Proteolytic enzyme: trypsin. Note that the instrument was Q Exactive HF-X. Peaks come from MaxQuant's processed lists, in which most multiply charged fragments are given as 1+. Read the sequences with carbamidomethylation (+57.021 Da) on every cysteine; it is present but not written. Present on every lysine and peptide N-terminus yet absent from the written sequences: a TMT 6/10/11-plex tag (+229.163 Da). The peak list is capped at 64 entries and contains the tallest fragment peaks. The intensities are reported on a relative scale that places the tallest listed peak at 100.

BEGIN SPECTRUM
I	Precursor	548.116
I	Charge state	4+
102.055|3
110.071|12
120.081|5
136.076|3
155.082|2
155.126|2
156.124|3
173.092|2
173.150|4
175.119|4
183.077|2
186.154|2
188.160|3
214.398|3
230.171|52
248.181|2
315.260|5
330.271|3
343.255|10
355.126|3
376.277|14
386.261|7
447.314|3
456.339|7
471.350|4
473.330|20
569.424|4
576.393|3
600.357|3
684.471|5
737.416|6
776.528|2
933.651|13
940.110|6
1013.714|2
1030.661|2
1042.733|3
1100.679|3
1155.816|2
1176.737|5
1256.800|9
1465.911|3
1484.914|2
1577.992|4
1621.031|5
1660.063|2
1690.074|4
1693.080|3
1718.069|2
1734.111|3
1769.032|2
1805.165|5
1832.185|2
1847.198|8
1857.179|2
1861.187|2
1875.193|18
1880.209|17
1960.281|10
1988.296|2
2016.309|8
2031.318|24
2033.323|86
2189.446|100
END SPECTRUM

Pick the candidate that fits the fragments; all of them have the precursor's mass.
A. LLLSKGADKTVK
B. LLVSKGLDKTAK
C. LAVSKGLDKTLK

Final answer: A, LLLSKGADKTVK. How many b and y ions does each candidate match? 12 for A, 6 for B and 3 for C.

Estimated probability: 99%
Fragment assignments:
- 376.277: y1
- 576.393: y3
- 933.651: y4
- 1176.737: y7
- 1621.031: y9
- 1734.111: y10
- 1847.198: y11
- 343.255: b1
- 456.339: b2
- 569.424: b3
- 1013.714: b5
- 1256.800: b8
- 1030.661: y5-H2O
- 315.260: a1
- 2189.446: precursor
- 230.171: tag ion